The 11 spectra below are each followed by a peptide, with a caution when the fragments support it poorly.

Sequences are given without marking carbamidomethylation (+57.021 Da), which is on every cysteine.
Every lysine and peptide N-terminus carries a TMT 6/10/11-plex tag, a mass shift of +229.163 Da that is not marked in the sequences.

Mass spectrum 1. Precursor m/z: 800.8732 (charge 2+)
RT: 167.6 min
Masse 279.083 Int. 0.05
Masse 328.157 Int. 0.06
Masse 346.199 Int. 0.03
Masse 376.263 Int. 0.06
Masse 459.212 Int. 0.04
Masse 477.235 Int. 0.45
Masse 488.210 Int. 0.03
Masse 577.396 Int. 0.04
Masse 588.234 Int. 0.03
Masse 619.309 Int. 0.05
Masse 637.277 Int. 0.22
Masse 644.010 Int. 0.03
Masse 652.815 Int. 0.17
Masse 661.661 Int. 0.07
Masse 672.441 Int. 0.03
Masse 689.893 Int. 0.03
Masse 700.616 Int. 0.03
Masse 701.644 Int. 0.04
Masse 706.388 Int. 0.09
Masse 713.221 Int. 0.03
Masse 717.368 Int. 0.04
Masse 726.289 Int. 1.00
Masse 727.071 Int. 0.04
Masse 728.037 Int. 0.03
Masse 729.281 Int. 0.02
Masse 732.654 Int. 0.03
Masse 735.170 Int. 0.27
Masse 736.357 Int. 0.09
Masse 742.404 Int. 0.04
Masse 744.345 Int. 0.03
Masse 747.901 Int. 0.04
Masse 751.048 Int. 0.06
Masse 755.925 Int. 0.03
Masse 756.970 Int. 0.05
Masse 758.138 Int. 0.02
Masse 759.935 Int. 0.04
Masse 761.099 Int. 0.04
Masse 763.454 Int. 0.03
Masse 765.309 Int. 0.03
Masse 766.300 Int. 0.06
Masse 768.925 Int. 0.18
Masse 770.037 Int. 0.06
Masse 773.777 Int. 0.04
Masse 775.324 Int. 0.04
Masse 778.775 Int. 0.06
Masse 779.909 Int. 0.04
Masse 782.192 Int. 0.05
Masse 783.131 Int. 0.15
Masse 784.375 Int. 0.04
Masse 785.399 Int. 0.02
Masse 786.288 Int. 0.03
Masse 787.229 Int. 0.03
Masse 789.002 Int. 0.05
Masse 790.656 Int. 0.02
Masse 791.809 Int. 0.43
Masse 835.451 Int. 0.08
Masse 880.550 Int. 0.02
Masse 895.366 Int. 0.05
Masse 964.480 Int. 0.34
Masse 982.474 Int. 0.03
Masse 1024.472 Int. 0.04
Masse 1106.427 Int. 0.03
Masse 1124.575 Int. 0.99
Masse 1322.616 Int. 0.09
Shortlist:
#1 AYLEEECPTM[Oxidation]L - 99%
Modifications: oxidation on M10
Precursor error: -2.8 ppm
Matched intensity: 22%
Measured neutral mass: 1599.732 Da
Fragment matches: 459.212 [y4-H2O], 477.235 [y4], 637.277 [y5], 706.388 [b4], 766.300 [y6], 835.451 [b5], 895.366 [y7], 964.480 [b6], 1322.616 [b9]

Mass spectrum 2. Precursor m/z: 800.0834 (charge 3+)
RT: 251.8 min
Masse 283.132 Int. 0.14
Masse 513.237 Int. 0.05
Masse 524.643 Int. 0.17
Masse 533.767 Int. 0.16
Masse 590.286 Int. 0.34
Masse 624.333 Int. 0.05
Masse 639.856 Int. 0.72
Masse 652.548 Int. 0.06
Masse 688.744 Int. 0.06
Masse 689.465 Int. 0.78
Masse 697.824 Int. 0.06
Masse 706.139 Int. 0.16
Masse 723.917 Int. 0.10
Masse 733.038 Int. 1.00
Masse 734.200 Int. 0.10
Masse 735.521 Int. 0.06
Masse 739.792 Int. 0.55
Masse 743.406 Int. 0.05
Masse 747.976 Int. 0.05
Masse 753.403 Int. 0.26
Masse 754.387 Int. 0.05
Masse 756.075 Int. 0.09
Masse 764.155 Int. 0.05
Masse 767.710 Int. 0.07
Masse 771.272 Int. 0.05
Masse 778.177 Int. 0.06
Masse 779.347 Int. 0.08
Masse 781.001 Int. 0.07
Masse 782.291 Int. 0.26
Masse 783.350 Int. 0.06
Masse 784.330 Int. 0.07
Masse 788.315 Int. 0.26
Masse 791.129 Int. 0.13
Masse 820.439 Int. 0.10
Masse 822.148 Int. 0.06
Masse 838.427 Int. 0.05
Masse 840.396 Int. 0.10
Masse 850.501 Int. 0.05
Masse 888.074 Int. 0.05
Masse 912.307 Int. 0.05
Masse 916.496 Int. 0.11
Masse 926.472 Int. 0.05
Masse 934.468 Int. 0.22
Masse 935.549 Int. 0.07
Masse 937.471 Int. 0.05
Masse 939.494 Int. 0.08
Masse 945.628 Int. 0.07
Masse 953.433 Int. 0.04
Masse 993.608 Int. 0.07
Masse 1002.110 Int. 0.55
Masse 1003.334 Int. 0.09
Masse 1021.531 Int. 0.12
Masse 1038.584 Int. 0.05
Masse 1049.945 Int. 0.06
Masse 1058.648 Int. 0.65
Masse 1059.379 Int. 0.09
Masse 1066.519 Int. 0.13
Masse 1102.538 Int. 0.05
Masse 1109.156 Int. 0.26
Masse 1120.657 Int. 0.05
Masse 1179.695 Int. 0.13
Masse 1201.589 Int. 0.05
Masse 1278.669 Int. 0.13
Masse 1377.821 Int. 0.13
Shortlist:
#1 YSPDCTIIVVSNPVDILTY - 90%
Modifications: only the fixed ones
Precursor error: -2.4 ppm
Matched intensity: 7%
Measured neutral mass: 2397.228 Da
Fragment matches: 283.132 [y2], 624.333 [y5], 916.496 [y8-H2O], 953.433 [b6], 1021.531 [y9], 1066.519 [b7], 1278.669 [b9]

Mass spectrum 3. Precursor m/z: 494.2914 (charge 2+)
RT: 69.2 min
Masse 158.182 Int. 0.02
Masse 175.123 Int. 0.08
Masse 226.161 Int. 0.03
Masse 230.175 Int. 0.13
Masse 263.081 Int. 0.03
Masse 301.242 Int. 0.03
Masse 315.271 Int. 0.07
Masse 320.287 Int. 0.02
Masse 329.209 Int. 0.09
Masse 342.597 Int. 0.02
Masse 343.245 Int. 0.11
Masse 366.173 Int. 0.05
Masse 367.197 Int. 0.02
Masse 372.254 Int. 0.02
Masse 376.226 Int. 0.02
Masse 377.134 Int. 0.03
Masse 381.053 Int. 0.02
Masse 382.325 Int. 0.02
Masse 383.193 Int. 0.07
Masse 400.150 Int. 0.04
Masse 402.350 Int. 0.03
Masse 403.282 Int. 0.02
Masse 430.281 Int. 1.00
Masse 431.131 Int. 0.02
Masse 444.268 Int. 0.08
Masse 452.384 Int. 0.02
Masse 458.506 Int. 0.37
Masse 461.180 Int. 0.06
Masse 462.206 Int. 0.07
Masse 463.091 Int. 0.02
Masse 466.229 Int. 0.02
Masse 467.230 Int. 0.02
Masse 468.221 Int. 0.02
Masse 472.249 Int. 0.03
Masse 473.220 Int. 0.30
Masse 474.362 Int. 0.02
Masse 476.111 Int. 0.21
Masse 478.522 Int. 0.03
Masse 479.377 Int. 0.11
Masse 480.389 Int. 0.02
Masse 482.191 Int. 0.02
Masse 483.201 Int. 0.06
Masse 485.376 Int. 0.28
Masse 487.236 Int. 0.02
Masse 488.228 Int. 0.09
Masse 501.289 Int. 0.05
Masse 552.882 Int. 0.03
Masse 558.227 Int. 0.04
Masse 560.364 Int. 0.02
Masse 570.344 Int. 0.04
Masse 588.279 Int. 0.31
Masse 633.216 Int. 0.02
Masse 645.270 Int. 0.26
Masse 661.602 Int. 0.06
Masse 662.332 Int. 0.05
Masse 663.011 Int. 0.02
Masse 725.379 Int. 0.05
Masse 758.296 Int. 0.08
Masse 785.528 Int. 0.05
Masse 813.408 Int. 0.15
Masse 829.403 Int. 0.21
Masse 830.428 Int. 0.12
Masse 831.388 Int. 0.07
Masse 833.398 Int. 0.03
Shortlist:
#1 LSNTPAR - 98%
Modifications: only the fixed ones
Precursor error: -3.0 ppm
Matched intensity: 25%
Measured neutral mass: 986.568 Da
Fragment matches: 175.123 [y1], 315.271 [a1], 343.245 [b1], 430.281 [b2], 444.268 [y4], 725.379 [b5-NH3]

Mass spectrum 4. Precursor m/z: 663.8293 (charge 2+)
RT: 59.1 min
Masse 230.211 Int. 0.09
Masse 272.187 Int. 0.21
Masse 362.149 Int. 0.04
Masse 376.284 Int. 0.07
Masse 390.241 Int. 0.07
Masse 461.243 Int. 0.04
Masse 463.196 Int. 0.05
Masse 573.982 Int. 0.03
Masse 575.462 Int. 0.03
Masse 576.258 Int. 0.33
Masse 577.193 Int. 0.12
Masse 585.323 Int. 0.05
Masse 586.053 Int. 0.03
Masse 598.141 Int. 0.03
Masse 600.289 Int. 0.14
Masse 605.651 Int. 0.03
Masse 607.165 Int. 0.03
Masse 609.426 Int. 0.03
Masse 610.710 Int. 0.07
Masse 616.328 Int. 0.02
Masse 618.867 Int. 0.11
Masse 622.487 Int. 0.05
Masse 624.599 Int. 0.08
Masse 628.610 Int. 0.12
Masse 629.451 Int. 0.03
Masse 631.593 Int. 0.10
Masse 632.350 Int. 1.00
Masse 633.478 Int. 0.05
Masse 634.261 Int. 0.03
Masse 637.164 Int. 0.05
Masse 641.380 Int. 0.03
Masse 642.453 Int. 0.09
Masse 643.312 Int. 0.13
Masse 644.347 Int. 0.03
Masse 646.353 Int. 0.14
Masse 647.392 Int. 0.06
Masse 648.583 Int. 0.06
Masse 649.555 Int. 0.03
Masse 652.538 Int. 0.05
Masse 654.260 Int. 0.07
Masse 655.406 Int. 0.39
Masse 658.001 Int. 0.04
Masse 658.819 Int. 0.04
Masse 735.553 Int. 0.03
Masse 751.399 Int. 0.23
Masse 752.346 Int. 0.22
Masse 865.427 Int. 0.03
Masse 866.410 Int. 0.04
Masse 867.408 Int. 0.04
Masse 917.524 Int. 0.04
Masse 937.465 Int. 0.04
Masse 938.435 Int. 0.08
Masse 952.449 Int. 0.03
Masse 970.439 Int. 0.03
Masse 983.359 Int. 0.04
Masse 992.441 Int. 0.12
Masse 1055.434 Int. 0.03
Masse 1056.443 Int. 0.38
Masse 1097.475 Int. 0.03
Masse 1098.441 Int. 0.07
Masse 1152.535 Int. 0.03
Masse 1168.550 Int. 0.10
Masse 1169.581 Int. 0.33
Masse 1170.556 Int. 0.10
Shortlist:
#1 CADCQSK - 75%
Measured neutral mass: 1325.644 Da
Fragment matches: 376.284 [y1], 461.243 [b2], 576.258 [b3], 751.399 [y4], 866.410 [y5], 867.408 [y5 M+1], 937.465 [y6]

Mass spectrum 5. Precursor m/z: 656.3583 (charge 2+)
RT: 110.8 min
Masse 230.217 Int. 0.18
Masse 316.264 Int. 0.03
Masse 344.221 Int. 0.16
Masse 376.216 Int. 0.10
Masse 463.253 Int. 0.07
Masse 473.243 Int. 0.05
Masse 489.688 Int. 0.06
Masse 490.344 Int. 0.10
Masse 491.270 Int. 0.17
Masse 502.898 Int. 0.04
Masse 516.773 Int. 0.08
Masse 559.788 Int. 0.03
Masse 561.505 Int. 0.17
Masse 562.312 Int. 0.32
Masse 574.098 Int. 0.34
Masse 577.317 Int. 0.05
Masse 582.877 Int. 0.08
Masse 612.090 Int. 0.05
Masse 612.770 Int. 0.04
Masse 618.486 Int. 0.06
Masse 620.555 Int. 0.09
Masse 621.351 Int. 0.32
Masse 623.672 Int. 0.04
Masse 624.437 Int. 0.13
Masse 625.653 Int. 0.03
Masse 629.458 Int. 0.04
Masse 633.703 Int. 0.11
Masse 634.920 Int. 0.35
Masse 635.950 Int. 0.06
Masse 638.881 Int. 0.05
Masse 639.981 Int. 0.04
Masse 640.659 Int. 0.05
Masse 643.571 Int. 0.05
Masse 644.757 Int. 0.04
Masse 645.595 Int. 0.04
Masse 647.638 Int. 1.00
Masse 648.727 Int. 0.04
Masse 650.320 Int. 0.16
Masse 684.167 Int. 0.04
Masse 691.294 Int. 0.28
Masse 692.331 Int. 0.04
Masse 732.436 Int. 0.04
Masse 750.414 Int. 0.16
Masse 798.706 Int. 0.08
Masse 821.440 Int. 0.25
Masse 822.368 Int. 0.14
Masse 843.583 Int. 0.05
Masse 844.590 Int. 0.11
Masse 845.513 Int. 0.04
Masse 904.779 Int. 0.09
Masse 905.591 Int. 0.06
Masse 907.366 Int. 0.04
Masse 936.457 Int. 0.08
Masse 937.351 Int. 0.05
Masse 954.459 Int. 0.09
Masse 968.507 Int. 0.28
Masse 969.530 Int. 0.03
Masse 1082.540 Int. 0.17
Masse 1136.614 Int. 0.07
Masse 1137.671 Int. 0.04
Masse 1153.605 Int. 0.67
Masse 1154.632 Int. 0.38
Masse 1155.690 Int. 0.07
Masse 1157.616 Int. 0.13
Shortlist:
#1 NFAEMNK - 99%
Modifications: only the fixed ones
Precursor error: -2.9 ppm
Matched intensity: 21%
Measured neutral mass: 1310.702 Da
Fragment matches: 344.221 [b1], 491.270 [b2], 562.312 [b3], 621.351 [y3], 750.414 [y4], 821.440 [y5], 936.457 [b6], 968.507 [y6]

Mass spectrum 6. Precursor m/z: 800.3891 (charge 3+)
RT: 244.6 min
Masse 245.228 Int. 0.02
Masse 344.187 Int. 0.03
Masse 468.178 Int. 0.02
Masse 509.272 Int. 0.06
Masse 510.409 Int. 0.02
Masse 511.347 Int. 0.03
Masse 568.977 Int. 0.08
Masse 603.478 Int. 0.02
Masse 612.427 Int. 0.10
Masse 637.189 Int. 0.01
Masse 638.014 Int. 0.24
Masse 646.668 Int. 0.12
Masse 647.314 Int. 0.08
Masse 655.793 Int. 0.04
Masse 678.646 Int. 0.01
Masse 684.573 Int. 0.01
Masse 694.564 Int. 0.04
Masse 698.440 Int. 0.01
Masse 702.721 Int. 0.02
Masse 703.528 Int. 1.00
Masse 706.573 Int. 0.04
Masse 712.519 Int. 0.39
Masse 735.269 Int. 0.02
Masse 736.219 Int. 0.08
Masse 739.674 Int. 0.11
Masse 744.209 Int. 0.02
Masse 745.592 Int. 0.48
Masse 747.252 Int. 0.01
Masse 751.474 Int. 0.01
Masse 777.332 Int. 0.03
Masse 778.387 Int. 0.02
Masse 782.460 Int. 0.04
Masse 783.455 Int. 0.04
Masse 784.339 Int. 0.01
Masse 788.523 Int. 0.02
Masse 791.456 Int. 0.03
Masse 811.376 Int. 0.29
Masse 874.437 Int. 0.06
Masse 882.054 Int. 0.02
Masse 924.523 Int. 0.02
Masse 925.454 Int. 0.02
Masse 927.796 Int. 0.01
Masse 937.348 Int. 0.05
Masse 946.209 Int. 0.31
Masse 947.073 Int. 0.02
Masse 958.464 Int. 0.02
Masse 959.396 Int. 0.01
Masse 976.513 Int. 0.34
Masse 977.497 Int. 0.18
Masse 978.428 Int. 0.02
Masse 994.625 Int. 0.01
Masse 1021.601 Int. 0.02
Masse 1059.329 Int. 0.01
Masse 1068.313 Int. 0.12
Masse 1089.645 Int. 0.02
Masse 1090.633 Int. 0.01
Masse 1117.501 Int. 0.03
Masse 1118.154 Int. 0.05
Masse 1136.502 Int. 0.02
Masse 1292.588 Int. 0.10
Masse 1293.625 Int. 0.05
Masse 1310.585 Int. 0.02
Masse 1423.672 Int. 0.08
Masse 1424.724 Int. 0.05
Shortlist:
#1 LEDGTEFDSSLPQNQPFVF - 90%
Modifications: only the fixed ones
Precursor error: -3.2 ppm
Matched intensity: 6%
Measured neutral mass: 2398.145 Da
Fragment matches: 509.272 [y4], 874.437 [b6], 1136.502 [b8], 1292.588 [b10-H2O], 1310.585 [b10], 1423.672 [b11]

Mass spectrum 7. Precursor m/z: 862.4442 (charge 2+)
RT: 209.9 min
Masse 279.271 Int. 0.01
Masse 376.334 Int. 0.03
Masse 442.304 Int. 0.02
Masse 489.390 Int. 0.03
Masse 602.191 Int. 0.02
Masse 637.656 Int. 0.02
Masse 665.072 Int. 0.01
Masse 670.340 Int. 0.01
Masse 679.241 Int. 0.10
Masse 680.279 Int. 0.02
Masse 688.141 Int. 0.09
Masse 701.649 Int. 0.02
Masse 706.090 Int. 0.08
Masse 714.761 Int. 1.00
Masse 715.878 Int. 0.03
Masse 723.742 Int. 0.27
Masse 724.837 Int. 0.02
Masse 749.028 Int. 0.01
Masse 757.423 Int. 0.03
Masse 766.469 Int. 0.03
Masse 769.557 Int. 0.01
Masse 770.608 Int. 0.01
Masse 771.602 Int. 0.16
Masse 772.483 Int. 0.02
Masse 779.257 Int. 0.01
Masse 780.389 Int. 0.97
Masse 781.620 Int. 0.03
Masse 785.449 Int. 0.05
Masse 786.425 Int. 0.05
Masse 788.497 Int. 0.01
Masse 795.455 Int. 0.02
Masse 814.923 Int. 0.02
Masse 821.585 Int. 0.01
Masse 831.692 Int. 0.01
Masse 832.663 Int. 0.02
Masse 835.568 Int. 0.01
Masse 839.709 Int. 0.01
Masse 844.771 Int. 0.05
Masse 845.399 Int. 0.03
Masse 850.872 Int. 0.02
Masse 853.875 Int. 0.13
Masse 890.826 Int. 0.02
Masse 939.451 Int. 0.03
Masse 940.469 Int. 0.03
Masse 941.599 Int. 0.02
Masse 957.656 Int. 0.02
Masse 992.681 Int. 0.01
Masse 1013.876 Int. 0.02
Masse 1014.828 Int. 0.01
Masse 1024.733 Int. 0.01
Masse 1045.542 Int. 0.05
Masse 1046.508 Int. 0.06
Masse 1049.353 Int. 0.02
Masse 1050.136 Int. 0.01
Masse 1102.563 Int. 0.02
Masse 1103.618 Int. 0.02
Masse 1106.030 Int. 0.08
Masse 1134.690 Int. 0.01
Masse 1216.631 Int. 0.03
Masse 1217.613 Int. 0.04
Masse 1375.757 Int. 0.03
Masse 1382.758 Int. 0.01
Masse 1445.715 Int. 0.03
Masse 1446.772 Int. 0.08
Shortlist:
#1 IVNDNPYGNGTAIF - 90%
Modifications: only the fixed ones
Precursor error: -2.4 ppm
Matched intensity: 4%
Measured neutral mass: 1722.874 Da
Fragment matches: 939.451 [y9], 940.469 [y9 M+1], 1045.542 [b7], 1102.563 [b8], 1216.631 [b9], 1445.715 [b12]

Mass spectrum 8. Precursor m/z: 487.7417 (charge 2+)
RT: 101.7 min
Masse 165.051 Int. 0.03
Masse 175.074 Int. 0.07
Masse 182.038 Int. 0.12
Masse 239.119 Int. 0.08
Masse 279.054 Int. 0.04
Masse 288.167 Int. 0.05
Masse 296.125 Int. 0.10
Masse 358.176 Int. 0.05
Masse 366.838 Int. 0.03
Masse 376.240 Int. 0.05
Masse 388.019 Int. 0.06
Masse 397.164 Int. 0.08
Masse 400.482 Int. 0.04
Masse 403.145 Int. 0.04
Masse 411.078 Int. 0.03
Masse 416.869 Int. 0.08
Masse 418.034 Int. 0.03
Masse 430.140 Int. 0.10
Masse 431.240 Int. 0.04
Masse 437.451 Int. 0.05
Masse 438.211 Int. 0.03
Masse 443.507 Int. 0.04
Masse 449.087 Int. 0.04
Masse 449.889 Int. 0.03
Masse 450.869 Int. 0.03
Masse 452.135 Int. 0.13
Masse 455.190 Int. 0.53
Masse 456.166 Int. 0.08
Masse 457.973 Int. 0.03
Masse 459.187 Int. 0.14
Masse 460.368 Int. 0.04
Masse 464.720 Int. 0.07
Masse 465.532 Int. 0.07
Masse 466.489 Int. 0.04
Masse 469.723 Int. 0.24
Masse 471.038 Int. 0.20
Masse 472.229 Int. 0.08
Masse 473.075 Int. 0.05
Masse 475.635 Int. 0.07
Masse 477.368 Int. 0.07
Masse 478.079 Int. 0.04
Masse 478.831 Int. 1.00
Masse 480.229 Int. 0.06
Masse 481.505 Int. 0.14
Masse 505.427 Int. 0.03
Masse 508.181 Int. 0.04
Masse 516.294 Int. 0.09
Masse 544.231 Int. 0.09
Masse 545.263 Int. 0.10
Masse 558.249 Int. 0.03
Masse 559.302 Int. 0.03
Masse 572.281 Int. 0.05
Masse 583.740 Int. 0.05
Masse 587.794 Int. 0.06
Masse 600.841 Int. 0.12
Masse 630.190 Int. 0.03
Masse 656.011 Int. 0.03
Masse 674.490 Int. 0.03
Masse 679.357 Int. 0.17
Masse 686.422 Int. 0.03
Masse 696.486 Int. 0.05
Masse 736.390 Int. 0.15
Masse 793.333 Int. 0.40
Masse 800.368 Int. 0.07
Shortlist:
#1 QGTYGGY - 50%
Measured neutral mass: 973.469 Da
Fragment matches: 296.125 [y3], 459.187 [y4], 516.294 [b3], 679.357 [b4], 736.390 [b5]

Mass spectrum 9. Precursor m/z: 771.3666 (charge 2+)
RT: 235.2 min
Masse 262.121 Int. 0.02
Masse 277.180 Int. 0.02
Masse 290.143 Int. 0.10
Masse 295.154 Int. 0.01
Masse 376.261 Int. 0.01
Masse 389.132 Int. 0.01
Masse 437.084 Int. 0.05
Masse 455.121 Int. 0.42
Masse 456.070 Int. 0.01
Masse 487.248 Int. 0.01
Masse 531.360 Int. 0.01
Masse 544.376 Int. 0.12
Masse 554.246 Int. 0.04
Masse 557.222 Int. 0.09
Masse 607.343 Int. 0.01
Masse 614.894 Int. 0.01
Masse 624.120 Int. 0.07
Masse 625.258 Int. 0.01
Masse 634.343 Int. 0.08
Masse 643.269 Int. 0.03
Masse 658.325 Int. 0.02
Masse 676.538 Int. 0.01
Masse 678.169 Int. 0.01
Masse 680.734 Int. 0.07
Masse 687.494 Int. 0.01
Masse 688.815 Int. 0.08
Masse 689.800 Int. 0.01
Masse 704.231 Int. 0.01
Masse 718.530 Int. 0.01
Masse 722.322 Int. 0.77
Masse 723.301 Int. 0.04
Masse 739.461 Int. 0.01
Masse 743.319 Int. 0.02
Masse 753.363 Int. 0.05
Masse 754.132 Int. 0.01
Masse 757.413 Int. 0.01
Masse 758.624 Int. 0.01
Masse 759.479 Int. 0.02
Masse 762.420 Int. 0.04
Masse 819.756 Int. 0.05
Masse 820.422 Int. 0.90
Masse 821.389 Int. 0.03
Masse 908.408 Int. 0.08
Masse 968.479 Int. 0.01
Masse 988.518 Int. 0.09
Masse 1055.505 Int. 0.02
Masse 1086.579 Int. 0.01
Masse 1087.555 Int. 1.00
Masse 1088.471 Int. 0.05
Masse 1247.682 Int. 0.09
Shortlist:
#1 EQFWPAVCEF - 99%
Modifications: only the fixed ones
Precursor error: -2.4 ppm
Matched intensity: 64%
Measured neutral mass: 1540.719 Da
Fragment matches: 554.246 [y4], 625.258 [y5], 634.343 [b3], 722.322 [y6], 820.422 [b4], 908.408 [y7], 988.518 [b6], 1055.505 [y8], 1087.555 [b7]

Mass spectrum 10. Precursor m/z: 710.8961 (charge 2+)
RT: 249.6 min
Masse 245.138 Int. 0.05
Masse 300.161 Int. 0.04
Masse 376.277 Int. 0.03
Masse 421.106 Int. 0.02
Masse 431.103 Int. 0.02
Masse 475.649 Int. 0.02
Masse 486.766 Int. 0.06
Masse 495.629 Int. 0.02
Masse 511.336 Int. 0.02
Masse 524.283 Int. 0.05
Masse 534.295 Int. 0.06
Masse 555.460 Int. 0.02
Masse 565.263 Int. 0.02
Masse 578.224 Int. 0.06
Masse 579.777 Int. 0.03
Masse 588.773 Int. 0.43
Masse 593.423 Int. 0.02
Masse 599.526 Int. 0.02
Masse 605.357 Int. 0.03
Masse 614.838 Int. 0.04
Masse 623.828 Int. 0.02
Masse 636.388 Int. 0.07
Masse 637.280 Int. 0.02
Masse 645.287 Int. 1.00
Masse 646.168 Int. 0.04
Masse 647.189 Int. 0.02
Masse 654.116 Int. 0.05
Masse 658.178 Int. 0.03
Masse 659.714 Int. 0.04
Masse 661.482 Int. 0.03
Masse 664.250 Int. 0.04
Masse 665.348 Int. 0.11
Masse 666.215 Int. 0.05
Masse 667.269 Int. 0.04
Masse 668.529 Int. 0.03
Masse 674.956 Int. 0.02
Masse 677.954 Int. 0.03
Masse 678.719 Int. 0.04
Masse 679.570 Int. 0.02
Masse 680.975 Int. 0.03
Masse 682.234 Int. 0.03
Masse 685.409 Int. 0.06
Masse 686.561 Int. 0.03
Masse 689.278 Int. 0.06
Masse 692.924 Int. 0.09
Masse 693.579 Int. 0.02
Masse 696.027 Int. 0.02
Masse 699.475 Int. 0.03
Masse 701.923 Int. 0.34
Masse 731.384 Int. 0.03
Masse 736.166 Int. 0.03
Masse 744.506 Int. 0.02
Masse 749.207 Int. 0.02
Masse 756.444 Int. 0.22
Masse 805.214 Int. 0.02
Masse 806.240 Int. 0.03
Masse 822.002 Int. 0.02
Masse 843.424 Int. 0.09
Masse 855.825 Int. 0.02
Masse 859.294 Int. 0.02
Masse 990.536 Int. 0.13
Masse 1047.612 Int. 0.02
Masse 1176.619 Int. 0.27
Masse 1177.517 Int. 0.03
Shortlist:
#1 LGGDLASFGELL - 85%
Modifications: only the fixed ones
Precursor error: -2.5 ppm
Matched intensity: 18%
Measured neutral mass: 1419.778 Da
Fragment matches: 665.348 [y6], 685.409 [b5], 756.444 [b6], 990.536 [b8], 1176.619 [b10]

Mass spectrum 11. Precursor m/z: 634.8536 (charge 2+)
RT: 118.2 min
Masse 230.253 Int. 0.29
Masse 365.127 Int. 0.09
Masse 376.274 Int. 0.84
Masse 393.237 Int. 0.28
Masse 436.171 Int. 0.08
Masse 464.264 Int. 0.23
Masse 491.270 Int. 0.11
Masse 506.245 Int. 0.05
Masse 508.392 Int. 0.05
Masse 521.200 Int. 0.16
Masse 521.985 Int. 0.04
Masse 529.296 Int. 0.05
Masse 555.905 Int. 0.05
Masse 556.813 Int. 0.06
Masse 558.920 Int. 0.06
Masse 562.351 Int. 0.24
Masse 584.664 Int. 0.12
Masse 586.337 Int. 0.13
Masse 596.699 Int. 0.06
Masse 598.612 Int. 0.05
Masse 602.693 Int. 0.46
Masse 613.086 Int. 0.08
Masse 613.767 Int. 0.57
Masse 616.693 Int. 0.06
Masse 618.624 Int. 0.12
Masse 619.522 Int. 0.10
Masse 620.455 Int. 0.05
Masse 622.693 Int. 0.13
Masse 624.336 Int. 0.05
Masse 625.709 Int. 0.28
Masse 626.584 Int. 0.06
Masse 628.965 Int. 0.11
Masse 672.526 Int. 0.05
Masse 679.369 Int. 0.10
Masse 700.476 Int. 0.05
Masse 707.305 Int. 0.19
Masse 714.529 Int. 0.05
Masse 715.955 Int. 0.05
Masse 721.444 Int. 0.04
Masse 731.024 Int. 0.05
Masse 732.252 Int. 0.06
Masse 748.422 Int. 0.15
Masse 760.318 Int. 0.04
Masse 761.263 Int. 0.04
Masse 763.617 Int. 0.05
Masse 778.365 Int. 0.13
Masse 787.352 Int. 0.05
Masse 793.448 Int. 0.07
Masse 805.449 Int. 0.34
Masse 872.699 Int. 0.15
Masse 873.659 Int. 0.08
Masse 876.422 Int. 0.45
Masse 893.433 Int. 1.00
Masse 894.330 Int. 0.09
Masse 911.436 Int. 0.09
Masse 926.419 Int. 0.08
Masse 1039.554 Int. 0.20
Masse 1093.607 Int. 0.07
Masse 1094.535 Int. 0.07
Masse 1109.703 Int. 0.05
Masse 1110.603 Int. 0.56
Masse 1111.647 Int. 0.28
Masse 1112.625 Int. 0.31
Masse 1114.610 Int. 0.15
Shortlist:
#1 YAGWADK - 99%
Modifications: only the fixed ones
Precursor error: -3.2 ppm
Matched intensity: 30%
Measured neutral mass: 1267.693 Da
Fragment matches: 376.274 [y1], 393.237 [b1], 464.264 [b2], 562.351 [y3], 748.422 [y4], 805.449 [y5], 893.433 [b6]

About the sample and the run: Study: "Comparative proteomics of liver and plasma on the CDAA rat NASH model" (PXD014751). Source organism: Rattus norvegicus. Recorded for this sample: strain: Han Wistar (RjHan:WI); time: 12 weeks on diet; diet: CDAA and CSAA animals mixed in one TMT plex. Proteolytic enzyme: trypsin. Precursors were fragmented using CID; instrument: Orbitrap Fusion Lumos.